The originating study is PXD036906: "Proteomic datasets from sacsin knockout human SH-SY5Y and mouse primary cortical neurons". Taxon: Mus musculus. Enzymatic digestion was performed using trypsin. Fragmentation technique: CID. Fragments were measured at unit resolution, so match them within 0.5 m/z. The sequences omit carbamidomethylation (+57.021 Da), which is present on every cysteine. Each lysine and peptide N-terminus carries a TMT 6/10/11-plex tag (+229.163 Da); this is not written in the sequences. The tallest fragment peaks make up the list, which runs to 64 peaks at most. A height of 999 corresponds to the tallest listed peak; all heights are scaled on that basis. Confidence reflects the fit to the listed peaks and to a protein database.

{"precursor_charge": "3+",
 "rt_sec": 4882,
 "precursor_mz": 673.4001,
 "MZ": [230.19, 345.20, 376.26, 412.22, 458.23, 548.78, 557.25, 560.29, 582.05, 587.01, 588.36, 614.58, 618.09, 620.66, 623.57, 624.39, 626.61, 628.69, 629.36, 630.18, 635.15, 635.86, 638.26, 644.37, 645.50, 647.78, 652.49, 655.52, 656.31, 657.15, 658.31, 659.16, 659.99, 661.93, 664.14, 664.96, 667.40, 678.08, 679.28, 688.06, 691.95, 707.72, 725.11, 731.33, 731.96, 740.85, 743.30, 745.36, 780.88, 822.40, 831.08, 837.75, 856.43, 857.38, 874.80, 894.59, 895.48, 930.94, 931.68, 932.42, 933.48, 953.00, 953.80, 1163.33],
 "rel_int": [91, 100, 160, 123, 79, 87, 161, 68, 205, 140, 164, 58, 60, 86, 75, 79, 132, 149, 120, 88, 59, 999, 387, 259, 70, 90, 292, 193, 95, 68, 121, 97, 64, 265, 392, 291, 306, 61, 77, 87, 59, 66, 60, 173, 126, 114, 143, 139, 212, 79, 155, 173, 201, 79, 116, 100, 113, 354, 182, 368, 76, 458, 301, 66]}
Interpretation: DLVWLPIEQYRK (prob. 99%)
PTMs: only the fixed ones
Elemental formula: C90[13C]8H154N20[15N]2O23
Mass error: +0.9 ppm
Matched intensity: 24%
Bond coverage: 7 of 11
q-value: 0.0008
Source protein: Autophagy-related protein 2 homolog B (Atg2b, Q80XK6)
Position in protein: 1903-1914
Organism: Mus musculus
Order not shown by the fragments: P6-E8, Q9-R11
Annotated peaks: y8(2+) = 638.26, p-H2O(3+) = 667.40, y10(2+) = 780.88, y7(2+) = 582.05, b5 = 856.43, y9(2+) = 731.33, y11(2+) = 837.75, b3 = 557.25, y1 = 376.26, b4 = 743.30, y4(2+) = 412.22, b1 = 345.20, b2 = 458.23, b5+i = 857.38